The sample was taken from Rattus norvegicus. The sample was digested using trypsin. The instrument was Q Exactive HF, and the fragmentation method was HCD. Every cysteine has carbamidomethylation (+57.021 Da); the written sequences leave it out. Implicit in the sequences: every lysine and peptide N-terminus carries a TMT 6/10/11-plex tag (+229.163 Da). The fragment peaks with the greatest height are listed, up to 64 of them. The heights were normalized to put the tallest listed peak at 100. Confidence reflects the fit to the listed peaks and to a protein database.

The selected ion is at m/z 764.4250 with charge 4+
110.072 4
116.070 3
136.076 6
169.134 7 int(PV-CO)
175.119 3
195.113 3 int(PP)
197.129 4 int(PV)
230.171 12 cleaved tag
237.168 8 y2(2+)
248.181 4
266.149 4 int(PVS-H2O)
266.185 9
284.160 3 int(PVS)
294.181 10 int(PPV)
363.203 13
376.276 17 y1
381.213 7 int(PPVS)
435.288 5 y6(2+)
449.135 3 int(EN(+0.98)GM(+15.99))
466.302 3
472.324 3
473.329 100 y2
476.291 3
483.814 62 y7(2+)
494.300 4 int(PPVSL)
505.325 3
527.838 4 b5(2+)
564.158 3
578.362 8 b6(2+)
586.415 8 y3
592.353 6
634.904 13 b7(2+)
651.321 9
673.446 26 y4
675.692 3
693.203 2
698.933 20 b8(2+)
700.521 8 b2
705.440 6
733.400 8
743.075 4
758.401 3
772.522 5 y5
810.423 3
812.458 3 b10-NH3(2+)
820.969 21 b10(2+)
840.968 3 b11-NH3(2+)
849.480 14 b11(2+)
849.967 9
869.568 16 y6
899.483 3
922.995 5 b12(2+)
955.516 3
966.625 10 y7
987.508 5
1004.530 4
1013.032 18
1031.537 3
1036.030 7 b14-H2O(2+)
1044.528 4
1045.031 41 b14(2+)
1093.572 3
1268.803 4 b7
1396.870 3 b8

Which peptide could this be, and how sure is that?
LKPQETLQEN(+0.98)GM(+15.99)EDPPVSLPK (prob. 95%)

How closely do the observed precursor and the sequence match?
Theory gives m/z 764.4214; the error is then +4.8 ppm.

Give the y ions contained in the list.
y1, y2, y3, y4, y5, y6 and y7.